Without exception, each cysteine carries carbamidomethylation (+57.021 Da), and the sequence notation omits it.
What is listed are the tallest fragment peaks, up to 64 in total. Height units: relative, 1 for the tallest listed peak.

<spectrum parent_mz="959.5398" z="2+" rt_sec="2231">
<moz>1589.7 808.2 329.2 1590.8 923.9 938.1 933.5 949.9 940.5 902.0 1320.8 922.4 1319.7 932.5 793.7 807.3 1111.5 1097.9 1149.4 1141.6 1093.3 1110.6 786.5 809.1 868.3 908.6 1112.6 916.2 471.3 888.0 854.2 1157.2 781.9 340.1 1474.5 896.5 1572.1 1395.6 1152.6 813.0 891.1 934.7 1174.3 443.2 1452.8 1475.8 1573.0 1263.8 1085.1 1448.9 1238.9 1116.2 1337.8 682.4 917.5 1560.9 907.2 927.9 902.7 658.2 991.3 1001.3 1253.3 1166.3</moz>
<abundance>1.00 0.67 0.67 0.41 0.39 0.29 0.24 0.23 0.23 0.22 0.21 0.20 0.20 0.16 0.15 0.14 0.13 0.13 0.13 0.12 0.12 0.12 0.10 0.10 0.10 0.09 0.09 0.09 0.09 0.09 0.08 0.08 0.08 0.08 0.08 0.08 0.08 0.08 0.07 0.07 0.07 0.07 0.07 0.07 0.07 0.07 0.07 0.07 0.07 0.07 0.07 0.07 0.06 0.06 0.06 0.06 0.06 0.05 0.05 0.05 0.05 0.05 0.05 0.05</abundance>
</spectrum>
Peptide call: HGYIKGIVKDIIHDPGR
Match confidence: secure, 99%
Modified residues: none; Molecular formula: C87H140N26O23; Calculated mass: 1917.0585 Da; Intensity explained: 40%; Backbone bonds with an ion: 9 of 16; Protein: Large ribosomal subunit protein uL2 (RPL8, P62917); Species: Homo sapiens; Neutral mass: 1917.065 Da
Labelled peaks:
  329.2 y3
  807.3 y7
  922.4 y8
  1149.4 y10
  1560.9 y14
  891.1 y16++
  471.3 b4
  868.3 b8
  1111.5 b10
  1337.8 b12
  1589.7 b14
  340.1 b3-H2O
  1320.8 b12-NH3
  443.2 a4
  1319.7 y12 or b12-H2O
  1112.6 b10 isotope
  1590.8 b14 isotope

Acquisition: Organism of origin: Homo sapiens. Sample conditions: material: cultured cells; health: colorectal cancer; mixed cell lines: SW480 (non-metastatic) and SW620 (metastatic). The enzyme used for digestion was trypsin. Source instrument: LTQ Orbitrap Velos. Low-resolution MS/MS; allow 0.5 m/z on fragment masses.